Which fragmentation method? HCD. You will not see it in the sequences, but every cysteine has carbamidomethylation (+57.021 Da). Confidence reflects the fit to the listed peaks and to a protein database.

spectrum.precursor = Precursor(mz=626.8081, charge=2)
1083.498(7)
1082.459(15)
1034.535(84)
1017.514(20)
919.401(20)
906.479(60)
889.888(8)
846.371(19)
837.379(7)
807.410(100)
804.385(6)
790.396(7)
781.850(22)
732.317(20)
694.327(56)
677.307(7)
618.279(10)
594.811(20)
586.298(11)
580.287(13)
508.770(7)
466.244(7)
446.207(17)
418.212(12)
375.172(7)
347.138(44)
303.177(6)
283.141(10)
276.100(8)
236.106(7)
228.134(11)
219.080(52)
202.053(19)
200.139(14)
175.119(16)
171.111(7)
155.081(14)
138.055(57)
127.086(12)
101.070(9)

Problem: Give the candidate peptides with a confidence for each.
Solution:
1. AM[+15.9949]QVINNYQR 99%

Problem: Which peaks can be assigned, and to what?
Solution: 101.070 Q immonium | 155.081 b2-CH4SO | 175.119 y1 | 200.139 internal-QV-CO | 219.080 b2 | 228.134 internal-QV | 276.100 internal-M[+15.9949]Q | 283.141 b3-CH4SO | 303.177 y2 | 347.138 b3 | 375.172 internal-M[+15.9949]QV | 418.212 a4 | 446.207 b4 | 466.244 y3 | 580.287 y4 | 594.811 parent-CH4SO 2+ | 694.327 y5 | 807.410 y6 | 906.479 y7 | 1017.514 y8-NH3 | 1034.535 y8

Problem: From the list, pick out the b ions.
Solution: b2, b3 and b4.